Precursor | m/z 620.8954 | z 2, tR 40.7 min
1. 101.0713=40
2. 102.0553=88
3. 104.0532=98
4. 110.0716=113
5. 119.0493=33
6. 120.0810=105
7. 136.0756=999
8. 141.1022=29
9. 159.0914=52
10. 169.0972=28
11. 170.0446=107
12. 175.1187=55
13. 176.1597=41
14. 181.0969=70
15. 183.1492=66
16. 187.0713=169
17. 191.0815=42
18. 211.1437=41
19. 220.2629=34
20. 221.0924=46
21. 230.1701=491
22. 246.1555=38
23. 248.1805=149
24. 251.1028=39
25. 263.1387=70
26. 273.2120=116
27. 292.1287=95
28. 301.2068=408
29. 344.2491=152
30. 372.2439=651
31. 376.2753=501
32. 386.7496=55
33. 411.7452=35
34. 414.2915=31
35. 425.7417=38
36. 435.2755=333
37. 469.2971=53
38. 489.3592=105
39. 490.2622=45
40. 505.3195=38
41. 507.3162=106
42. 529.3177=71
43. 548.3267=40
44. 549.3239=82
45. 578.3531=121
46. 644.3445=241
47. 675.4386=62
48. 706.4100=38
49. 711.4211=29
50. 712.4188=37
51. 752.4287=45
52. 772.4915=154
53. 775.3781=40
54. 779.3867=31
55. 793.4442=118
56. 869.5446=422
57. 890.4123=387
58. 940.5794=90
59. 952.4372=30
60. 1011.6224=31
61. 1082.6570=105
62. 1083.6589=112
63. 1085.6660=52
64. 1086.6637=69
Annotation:
mz,ion
376.2753,y1
489.3592,y2
675.4386,y3
772.4915,y4
386.7496,y4^2+
869.5446,y5
435.2755,y5^2+
940.5794,y6
301.2068,b1
372.2439,b2
469.2971,b3
752.4287,b5
273.2120,a1
344.2491,a2
159.0914,Imm-W
230.1701,whole tag
Proposed peptides: {"(tmt)-AAPPWLK(tmt)": "99%"}
PTMs: a TMT 6/10/11-plex tag on the N-terminus and a TMT 6/10/11-plex tag on K7
Molecular formula: C55[13C]8H99N11[15N]2O12
Share of listed intensity explained: 45%
Precursor neutral mass: 1239.776 Da
Order taken from the database: none

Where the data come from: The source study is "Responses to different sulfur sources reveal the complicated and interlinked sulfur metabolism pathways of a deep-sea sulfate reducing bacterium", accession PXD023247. The sample is from Oceanidesulfovibrio marinus. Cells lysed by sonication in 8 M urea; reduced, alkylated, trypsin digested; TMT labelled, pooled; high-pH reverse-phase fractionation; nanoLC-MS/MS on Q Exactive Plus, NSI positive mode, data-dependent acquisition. Experimental condition: run type: fraction series; strain: CS1; material: cells. enzyme=trypsin. The measurements used Q Exactive Plus as the mass spectrometer and HCD for fragmentation.